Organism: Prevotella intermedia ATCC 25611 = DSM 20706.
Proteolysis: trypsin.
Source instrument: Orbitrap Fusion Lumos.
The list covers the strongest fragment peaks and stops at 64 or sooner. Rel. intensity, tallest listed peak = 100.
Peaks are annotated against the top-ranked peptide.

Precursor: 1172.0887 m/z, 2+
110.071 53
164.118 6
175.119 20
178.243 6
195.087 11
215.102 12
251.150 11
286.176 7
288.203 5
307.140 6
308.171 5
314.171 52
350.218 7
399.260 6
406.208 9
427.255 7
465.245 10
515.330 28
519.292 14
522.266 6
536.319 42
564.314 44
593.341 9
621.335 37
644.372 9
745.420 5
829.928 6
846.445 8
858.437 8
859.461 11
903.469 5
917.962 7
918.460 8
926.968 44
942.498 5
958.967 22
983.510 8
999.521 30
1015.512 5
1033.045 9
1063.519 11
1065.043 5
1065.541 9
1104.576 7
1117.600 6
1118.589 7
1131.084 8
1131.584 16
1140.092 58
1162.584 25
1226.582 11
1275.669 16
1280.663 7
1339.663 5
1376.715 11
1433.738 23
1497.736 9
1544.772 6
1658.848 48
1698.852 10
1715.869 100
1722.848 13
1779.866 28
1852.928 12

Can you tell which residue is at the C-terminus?
R, that is, arginine.

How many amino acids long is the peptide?
It contains 22 residues.

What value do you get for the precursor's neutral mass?
2342.163 Da, where the mass equals 2 times (m/z − 1.00728).

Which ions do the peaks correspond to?
1715.869 (y17-CH4SO); 1140.092 (p-CH4SO++); 110.071 (imm(H)); 314.171 (b3); 1658.848 (y16-CH4SO); 926.968 (y18-CH4SO++); 564.314 (b5); 536.319 (a5); 621.335 (b6); 999.521 (y10-CH4SO); 515.330 (y5); 1779.866 (y17); 1162.584 (y11-CH4SO); 1433.738 (y14-CH4SO); 958.967 (y18++); 175.119 (y1); 1275.669 (y12-CH4SO); 1722.848 (y16); 1852.928 (y18-CH4SO); 215.102 (b2); 195.087 (internal-HG); 859.461 (y8); 1376.715 (y13-CH4SO); 1063.519 (y10); 251.150 (internal-LH); 1226.582 (y11); 465.245 (internal-DVLH); 1033.045 (y20-CH4SO++); 1497.736 (y14); 1065.541 (y20++ M+1); 593.341 (a6); 644.372 (y6); 846.445 (b8); 983.510 (y19-CH4SO++); 1280.663 (b12); 350.218 (internal-VLH); 286.176 (a3); 427.255 (b4); 1117.600 (b11); 399.260 (a4); 942.498 (y9-CH4SO); 308.171 (internal-LHG); 1065.043 (y20++); 1015.512 (y19++); 745.420 (y7); 903.469 (b9); 1339.663 (y12); 288.203 (y2)

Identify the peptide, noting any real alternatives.
VDVLHGPQGTLYGM[+15.9949]NTEGGLIR
ID confidence: 0.99
Alternative assignments: none in contention

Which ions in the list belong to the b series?
b2, b3, b4, b5, b6, b8, b9, b11 and b12.

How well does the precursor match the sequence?
Computed m/z 1172.0917, giving -2.6 ppm error.

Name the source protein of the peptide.
TonB-dependent receptor (CLI71_08010, A0A2A6EEY0), residues 137 to 158 (not unique: other genes encoding it, 13).